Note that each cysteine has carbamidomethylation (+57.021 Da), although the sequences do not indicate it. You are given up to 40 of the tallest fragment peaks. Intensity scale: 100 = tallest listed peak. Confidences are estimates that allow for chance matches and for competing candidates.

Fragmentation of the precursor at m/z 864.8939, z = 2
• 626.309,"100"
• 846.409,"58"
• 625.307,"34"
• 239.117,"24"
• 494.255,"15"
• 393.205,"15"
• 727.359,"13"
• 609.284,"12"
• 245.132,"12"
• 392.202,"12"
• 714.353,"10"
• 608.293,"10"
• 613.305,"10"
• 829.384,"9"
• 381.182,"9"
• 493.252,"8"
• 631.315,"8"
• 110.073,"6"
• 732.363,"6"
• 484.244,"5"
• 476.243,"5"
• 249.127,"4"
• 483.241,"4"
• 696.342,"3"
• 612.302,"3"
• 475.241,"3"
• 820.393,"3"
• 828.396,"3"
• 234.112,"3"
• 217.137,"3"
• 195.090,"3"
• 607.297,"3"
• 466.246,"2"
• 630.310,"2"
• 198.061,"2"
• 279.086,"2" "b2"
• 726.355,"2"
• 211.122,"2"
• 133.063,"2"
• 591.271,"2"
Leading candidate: M[Oxidation]MNVENVEEGTANFK [speculative, 35%]; alternatively MM[Oxidation]NVENVEEGTANFK [speculative, 20%]; alternatively other [tentative, 45%]
These differ only in where the modification sits.
Precursor neutral mass: 1727.773 Da

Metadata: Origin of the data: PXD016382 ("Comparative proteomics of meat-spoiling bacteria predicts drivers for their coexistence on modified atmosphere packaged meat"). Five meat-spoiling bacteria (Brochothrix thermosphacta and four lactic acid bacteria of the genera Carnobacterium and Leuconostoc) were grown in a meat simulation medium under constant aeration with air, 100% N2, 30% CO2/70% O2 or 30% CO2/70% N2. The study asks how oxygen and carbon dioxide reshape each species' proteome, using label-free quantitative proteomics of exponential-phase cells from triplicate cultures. Conditions of this sample: material: bacterial cells; medium: meat simulation medium; time: exponential growth phase. Enzyme: trypsin. Spectra were recorded on Q Exactive HF-X using HCD fragmentation.